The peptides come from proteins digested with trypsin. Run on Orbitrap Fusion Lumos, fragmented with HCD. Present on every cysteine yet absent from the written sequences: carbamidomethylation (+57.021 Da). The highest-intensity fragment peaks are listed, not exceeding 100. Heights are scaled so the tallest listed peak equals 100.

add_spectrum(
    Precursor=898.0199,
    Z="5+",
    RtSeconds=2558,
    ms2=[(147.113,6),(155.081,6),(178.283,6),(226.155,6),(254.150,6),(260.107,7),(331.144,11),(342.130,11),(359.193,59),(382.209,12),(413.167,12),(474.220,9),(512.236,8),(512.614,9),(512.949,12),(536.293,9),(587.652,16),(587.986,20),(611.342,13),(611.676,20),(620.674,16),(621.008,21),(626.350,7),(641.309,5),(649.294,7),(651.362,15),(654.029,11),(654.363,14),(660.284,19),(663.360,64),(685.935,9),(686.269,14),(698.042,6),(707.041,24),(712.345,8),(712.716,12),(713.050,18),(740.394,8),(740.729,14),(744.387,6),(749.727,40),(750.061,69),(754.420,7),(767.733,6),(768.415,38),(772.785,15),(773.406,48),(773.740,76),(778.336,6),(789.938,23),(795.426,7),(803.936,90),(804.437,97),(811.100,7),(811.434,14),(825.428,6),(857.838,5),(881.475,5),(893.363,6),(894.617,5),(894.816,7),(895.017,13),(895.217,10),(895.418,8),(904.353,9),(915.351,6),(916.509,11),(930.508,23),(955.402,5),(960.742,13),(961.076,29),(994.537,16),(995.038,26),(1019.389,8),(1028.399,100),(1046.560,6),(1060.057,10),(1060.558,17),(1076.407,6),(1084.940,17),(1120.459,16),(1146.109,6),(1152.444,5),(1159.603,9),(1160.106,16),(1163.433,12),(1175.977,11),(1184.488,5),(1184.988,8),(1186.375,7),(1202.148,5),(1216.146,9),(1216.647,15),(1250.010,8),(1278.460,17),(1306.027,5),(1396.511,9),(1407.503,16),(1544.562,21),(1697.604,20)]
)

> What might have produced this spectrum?
QRLFENLRMLPHAPGVQMQAIPEDAVHEDSGDEDGEDPDK
Conf.: 99%

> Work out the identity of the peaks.
1028.399 is y19^2+, 804.437 is b13^2+ isotope, 803.936 is b13^2+, 773.740 is b20^3+ isotope, 750.061 is b19^3+ isotope, 663.360 is b17^3+, 359.193 is y3, 773.406 is b20^3+, 749.727 is b19^3+, 768.415 is b12^2+, 961.076 is y27^3+ isotope, 995.038 is b17^2+ isotope, 707.041 is b18^3+, 930.508 is b16^2+, 1544.562 is y14, 621.008 is b16^3+ isotope, 587.986 is b15^3+ isotope, 660.284 is y6, 1084.940 is y20^2+, 1060.558 is b18^2+ isotope, 1278.460 is y12, 994.537 is b17^2+, 1160.106 is b20^2+ isotope, 587.652 is b15^3+, 1407.503 is y13, 1120.459 is y21^2+, 620.674 is b16^3+, 772.785 is y14^2+, 651.362 is b10^2+, 1216.647 is b21^2+ isotope, 686.269 is y19^3+ isotope, 811.434 is b21^3+ isotope, 960.742 is y27^3+, 895.017 is prec-NH3^5+ 2nd isotope, 1163.433 is y11, 382.209 is int PGVQ, 413.167 is int PEDA, 512.949 is b12^3+ isotope, 342.130 is int PED, 1175.977 is y22-NH3^2+, 331.144 is int MQA, 1060.057 is b18^2+, 895.217 is prec-NH3^5+ 3rd isotope, 536.293 is b13^3+, 904.353 is y8, 1216.146 is b21^2+, 1159.603 is b20^2+, 512.614 is b12^3+, 685.935 is y19^3+, 474.220 is y4, 1250.010 is y23^2+, 1184.988 is y22^2+ isotope, 1019.389 is y9, 512.236 is int PEDAV, 811.100 is b21^3+, 795.426 is b13-NH3^2+, 894.816 is prec-NH3^5+ isotope, 260.107 is int QM, 649.294 is int PEDAVH, 254.150 is int PGV, 915.351 is y17^2+, 1076.407 is y10, 155.081 is int PG, 147.113 is y1, 641.309 is int PGVQMQ, 894.617 is prec-NH3^5+, 1184.488 is y22^2+, 857.838 is y16^2+

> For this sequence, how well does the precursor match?
Against the calculated m/z of 898.0193, the error is +0.7 ppm.

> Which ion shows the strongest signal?
The identity of the m/z 1028.399 peak is y19^2+: the last 19 residues (PEDAVHEDSGDEDGEDPDK), charge 2+.

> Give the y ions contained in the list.
y1, y3, y4, y6, y8, y9, y10, y11, y12, y13, y14, y16, y17, y19, y20, y21, y22, y23 and y27.